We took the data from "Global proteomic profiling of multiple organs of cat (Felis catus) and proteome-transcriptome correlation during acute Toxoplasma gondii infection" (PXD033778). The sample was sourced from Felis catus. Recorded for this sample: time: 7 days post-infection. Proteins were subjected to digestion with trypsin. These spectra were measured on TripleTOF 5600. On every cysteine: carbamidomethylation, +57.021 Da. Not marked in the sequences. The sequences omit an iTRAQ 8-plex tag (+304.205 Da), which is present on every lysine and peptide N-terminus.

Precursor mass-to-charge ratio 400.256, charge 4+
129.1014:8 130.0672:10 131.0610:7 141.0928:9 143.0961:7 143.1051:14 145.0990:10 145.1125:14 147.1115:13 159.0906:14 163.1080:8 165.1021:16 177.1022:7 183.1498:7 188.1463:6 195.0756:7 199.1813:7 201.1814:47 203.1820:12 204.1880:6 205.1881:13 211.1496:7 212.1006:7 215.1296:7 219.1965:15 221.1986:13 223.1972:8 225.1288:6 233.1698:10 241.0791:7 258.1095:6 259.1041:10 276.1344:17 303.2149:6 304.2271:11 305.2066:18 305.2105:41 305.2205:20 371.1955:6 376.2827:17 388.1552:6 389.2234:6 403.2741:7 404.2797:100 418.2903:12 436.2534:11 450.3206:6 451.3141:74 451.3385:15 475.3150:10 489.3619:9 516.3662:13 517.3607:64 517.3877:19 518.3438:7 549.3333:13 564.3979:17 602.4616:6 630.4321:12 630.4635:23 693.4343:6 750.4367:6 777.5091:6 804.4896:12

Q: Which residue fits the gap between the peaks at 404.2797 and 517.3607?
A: Observed difference: 113.0810. Matching residue: leucine or isoleucine (L/I). Residue mass: 113.0841.

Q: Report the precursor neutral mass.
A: The calculation (m/z − 1.00728) × 4 returns 1596.995 Da.

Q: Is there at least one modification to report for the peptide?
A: No, nothing to report.

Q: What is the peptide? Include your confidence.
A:
1. VLLFQELK (confidence 99%)

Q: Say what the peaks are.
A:
m/z 305.2105: cleaved tag
m/z 376.2827: a1
m/z 404.2797: b1
m/z 451.3141: y1
m/z 489.3619: a2
m/z 517.3607: b2
m/z 564.3979: y2
m/z 693.4343: y3
m/z 777.5091: b4

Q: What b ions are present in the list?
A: b1, b2 and b4.

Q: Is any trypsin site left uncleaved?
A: Zero.

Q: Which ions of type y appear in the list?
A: y1, y2 and y3.